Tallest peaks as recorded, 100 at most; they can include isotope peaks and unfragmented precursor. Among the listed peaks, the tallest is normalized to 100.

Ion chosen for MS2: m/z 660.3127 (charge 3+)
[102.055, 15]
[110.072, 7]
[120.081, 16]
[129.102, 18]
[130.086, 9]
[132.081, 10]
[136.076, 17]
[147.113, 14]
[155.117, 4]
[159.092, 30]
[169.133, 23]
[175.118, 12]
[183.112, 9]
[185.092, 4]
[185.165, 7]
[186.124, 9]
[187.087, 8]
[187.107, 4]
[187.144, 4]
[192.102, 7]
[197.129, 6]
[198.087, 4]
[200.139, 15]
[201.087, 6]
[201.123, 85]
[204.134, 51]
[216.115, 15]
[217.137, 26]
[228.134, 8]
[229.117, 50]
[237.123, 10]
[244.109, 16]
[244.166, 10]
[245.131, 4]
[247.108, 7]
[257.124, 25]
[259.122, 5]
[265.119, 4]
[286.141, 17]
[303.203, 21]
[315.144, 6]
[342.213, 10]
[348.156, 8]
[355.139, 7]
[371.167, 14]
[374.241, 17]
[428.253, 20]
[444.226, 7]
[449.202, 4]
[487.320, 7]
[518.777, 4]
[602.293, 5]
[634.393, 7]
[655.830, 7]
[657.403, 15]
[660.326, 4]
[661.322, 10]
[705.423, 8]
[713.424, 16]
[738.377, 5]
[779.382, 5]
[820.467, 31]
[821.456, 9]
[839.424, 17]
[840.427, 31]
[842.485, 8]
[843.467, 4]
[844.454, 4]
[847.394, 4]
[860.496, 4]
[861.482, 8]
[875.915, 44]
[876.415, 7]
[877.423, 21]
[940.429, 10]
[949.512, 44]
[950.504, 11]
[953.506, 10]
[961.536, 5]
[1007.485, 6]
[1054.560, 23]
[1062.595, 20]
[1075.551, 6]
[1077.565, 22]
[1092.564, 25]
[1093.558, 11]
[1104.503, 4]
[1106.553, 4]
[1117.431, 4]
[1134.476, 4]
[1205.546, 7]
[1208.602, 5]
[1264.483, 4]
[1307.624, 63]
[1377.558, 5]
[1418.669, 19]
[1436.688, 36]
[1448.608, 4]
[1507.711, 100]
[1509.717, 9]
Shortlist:
  VEGWAESQSM(diox)HAFLAVGK (fairly high, 90%)
Mods: dioxidation on M10; Calculated mass: 1977.9255 Da; Precursor error: -4.6 ppm; Share of listed intensity explained: 53%; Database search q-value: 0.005; Residues the ladder does not order: S7-Q8, S9-M10
Ions assigned:
102.055 imm. E
110.072 imm. H
120.081 imm. F
129.102 y1-H2O+
130.086 y1-NH3+
147.113 y1+
159.092 imm. W
186.124 y2-H2O+
187.107 y2-NH3+
201.087 internal AE
201.123 a2+
204.134 y2+
216.115 internal GW-CO
228.134 internal AVG
229.117 b2+
244.109 internal GW
244.166 y5++
286.141 b3+
303.203 y3+
315.144 internal GWA
374.241 y4+
487.320 y5+
602.293 y11-NH3++
634.393 y6+
705.423 y7+
842.485 y8+
847.394 y15++
875.915 y16++
876.415 y16++ isotope
940.429 y17++
1092.564 y10+
1307.624 y12+
1418.669 y13-H2O+
1436.688 y13+
1507.711 y14+

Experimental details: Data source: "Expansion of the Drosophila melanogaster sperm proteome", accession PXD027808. Taxonomy: Drosophila melanogaster. The protease here was trypsin. Mass spectrometer: Q Exactive.